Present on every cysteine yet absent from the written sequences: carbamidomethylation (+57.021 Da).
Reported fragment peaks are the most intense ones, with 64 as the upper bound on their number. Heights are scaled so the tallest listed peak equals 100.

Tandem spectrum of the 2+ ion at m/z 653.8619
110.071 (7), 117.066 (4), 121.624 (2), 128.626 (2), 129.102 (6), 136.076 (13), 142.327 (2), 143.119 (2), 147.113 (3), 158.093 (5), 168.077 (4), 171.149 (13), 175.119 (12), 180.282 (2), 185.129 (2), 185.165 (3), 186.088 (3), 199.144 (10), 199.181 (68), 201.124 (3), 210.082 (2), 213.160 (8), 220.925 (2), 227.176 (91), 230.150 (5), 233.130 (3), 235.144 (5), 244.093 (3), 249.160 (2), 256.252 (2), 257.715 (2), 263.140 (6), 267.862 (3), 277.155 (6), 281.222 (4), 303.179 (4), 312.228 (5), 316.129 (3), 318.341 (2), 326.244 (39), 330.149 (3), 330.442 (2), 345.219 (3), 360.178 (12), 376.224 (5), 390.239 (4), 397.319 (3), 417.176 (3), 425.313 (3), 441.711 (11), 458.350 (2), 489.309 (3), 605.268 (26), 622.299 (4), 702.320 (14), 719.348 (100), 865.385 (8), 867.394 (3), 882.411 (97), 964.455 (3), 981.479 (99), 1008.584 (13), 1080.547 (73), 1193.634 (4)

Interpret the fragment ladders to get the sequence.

Precursor m/z 653.8619, charge 2+, neutral mass 1305.709 Da.

y ladder as read from the C-terminus, with water plus a proton (19.018) as the base:
y1 147.113: +128.095 = K
y 719.348: +572.235 = an unresolved gap
y 1080.547: +361.199 = an unresolved gap
y 1193.634: +113.087 = L/I
What is left from the last y ion to MH+: 113.08 = L/I

b series, read from the N-terminus, beginning at a proton (1.007):
b2 227.176: +226.169 = a gap consistent with L/I + L/I
b3 390.239: +163.063 = Y
b4 489.309: +99.070 = V

b 489.309 plus y 719.348 differs from the neutral mass plus two protons by 99.07 = V

Putting the steps together: LLYVV<572.235>K. This is not a full sequence. Any L could be I.

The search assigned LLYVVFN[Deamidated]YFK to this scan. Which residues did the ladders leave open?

FN[Deamidated]YF accounts for the 572.235 gap (calc. 572.227).
Peptide mass: 1305.701 Da (calculated).

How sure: 0.99
Explained peaks:
m/z 719.348: y5
m/z 227.176: b2
m/z 1080.547: y8
m/z 199.181: a2
m/z 702.320: y5-NH3
m/z 171.149: internal VV-CO
m/z 136.076: imm. Y
m/z 360.178: y5++
m/z 199.144: internal VV
m/z 277.155: y2-NH3
m/z 129.102: y1-H2O
m/z 263.140: internal YV
m/z 376.224: internal LYV
m/z 235.144: internal YV-CO
m/z 390.239: b3
m/z 1193.634: y9
m/z 147.113: y1
m/z 489.309: b4